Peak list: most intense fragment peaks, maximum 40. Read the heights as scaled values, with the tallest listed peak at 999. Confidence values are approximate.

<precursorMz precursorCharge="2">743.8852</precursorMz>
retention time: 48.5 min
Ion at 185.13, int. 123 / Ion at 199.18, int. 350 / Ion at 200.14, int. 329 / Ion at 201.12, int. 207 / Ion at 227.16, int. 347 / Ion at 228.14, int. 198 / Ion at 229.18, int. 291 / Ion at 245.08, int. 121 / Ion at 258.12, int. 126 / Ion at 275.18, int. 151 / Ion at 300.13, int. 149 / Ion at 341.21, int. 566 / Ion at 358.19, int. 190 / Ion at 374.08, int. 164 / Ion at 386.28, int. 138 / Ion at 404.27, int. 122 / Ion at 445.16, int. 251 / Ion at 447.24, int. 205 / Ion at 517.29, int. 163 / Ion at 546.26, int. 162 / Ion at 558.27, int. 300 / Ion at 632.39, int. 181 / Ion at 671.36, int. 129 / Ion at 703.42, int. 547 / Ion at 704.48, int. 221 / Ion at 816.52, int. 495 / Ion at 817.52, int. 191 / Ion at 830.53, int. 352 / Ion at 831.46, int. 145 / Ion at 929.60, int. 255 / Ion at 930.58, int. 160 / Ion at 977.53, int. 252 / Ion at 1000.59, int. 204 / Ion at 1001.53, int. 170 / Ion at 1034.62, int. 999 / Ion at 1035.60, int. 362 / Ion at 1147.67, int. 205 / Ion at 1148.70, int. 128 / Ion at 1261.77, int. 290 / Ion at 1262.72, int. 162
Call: IDEEALIADIEQK
Confidence in the match: high
Modifications: none | Error: -0.3 ppm | Share of listed intensity explained: 38% | Bond coverage: 10 of 12 | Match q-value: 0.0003 | From protein: Uncharacterized protein (Ccel_2891, B8I885) | Protein positions: 36-48 | Organism: Ruminiclostridium cellulolyticum | Measured neutral mass: 1485.756 Da
Annotation:
275.18  y2
404.27  y3
517.29  y4
632.39  y5
703.42  y6
816.52  y7
929.60  y8
1000.59  y9
229.18  b2
358.19  b3
558.27  b5
671.36  b6
258.12  y2-NH3
386.28  y3-H2O
704.48  y6 13C
817.52  y7 13C
930.58  y8 13C

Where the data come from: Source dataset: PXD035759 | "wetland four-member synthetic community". Sample conditions: organism: Ruminiclostridium cellulolyticum + Desulfovibrio vulgaris + Methanospirillum hungatei + Methanosaeta concilii; strain: H10 + Hildenborough + JF-1 + GP6; material: cells (quad-culture cell pellet); medium: modified VM medium with 10 g/L cellulose. Peptides were produced with trypsin as the protease. Which instrument and fragmentation? LTQ Orbitrap Elite and HCD. Low-resolution MS/MS; allow 0.5 m/z on fragment masses.